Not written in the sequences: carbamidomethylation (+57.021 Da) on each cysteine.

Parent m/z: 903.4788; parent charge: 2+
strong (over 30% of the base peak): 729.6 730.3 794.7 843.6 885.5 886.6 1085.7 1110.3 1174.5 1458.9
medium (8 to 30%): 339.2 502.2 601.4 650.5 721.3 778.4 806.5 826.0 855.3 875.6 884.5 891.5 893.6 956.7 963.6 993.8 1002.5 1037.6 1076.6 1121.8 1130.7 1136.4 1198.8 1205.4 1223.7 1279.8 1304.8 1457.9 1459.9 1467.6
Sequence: AFEPYLEILEVYSTK[+4.0251] (0.99)
Modified residues: a SILAC label on K15 | Monoisotopic mass: 1804.9437 Da | Mass error: -0.3 ppm | Bond coverage: 10 of 14 | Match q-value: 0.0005 | Protein: Sphingosine-1-phosphate lyase 1 (SGPL1, O95470) | Position in protein: 11-25 | Organism: Homo sapiens | Precursor neutral mass: 1804.943 Da
Peak annotations:
y3	339.2
y4	502.2
y5	601.4
y7	843.6
y8	956.7
y9	1085.7
y10	1198.8
y12	1458.9
y13++	794.7
b6	721.3
b8	963.6
b9	1076.6
b11	1304.8
y12++ or y6	730.3
y12 13C	1459.9

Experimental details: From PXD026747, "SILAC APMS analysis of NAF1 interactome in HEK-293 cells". Species sampled: Homo sapiens. Affinity purification of GFP-tagged H/ACA RNP proteins (NAF1, NHP2, GAR1) from inducible HEK293 cells with SILAC labelling against control cells without the tagged protein. The aim is to map the interactome and the assembly intermediates of box H/ACA RNPs. Cleavage enzyme: trypsin. The peptides were measured on LTQ Orbitrap Elite. The fragment scans are low resolution (about ±0.5 m/z).